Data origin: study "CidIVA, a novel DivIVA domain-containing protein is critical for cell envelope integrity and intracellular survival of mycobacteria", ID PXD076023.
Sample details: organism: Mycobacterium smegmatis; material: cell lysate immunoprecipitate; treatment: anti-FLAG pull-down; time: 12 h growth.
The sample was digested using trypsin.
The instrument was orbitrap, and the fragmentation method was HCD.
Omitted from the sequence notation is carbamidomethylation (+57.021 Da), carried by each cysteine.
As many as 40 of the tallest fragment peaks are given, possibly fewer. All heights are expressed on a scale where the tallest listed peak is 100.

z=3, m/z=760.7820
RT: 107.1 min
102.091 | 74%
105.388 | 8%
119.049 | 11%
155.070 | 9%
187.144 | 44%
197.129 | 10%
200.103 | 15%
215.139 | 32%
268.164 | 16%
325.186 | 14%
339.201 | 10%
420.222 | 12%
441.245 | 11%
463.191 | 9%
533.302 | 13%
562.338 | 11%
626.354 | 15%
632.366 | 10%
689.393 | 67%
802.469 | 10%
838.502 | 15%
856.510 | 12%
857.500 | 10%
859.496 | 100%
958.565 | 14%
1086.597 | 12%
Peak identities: y4 420.222, y5 +L 533.302, y6 +V 632.366, y7 +G 689.393, y8 +I 802.469, y9 +G 859.496, y10 +V 958.565, b2 +TL 215.139, b9 856.510, b2-H2O 197.129, b3-H2O 268.164, b4-H2O 325.186, b7-H2O 626.354, b9-H2O 838.502, a2 187.144, AAG internal 200.103, PVAA internal 339.201
Top candidate: TLAGLSTIVPVAAGAVGIGVLTGSR
Estimated confidence: highly likely, 90%
Intensity explained: 72% | Cleavages seen: 9 of 24